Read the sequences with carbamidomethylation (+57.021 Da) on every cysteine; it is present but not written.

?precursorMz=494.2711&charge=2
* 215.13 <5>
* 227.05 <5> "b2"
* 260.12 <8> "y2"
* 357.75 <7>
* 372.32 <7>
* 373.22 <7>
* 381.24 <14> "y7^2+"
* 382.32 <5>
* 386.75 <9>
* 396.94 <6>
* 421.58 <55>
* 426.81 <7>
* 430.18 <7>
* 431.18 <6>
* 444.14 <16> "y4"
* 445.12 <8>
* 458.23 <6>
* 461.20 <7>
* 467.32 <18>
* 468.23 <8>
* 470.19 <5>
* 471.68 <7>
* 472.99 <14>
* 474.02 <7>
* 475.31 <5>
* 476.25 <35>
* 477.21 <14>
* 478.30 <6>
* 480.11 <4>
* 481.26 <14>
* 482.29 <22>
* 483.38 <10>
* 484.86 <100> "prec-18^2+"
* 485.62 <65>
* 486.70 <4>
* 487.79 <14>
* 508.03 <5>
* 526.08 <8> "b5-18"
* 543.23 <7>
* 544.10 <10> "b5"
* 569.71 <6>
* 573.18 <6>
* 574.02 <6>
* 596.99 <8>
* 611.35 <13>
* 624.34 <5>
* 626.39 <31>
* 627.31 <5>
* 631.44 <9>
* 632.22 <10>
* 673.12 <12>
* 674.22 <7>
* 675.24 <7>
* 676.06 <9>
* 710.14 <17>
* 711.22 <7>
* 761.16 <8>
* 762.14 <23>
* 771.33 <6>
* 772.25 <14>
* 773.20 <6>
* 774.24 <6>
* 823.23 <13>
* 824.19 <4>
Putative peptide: EPSTEALLK
Certainty: 0.99
PTMs: none
Precursor mass error: -0.8 ppm
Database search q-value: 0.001
Protein: oligopeptidase A (KP509_12G069900, A0A8T2TK49)
Species: Ceratopteris richardii
Measured neutral mass: 986.528 Da

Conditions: The sample originates from Ceratopteris richardii. The sample: run type: fraction series; material: frond extract; extract: native extract, size exclusion chromatography. Proteolytic enzyme: trypsin. Spectra from Orbitrap Fusion. Fragment masses are of low resolution, good to about 0.5 m/z.